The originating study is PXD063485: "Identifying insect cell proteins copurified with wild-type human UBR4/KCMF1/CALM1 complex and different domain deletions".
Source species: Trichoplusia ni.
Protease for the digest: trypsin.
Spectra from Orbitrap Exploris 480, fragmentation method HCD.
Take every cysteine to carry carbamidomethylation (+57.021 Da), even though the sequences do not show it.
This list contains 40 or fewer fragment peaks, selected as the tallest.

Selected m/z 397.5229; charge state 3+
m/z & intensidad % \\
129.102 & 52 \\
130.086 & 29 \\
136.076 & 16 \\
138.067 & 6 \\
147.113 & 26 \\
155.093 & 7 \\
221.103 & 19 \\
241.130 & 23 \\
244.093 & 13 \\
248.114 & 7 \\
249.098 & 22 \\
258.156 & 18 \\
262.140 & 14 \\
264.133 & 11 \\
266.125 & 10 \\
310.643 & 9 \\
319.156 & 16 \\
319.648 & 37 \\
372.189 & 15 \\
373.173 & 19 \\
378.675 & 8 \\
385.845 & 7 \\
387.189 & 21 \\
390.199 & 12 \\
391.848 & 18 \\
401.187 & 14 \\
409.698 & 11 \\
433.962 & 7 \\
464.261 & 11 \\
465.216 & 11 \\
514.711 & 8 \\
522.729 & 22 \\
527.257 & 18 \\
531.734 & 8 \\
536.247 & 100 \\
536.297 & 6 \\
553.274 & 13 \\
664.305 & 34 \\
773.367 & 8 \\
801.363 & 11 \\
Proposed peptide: TRYDQHQDK
Reliability: almost certain, 99%
Close rivals: none
PTMs: none
Chemical formula: C49H75N17O18
Theoretical neutral mass: 1189.5476 Da
Error: -0.6 ppm
Backbone bonds with an ion: 6 of 8
Protein match: Serine/threonine-protein phosphatase 4 regulatory subunit 3 isoform X1 (LOC113499109, A0A7E5W3S9)
Residues: 631-639
Neutral mass: 1189.547 Da
Stretches of unproven order: T1-R2, Y3-D4
Fragment annotation:
- 147.11: y1 +K
- 262.14: y2 +D
- 390.20: y3 +Q
- 527.26: y4 +H
- 264.13: y4^2
- 258.16: b2 +TR
- 536.25: b4 +YD
- 664.31: b5 +Q
- 801.36: b6 +H
- 401.19: b6^2
- 465.22: b7^2 +Q
- 522.73: b8^2 +D
- 129.10: y1-H2O
- 130.09: y1-NH3
- 372.19: y3-H2O
- 373.17: y3-NH3
- 319.16: y5-H2O^2
- 319.65: y5-NH3^2
- 241.13: b2-NH3
- 773.37: a6
- 391.85: precursor-NH3^3
- 244.09: DQ internal
- 266.13: QH internal
- 136.08: immonium Y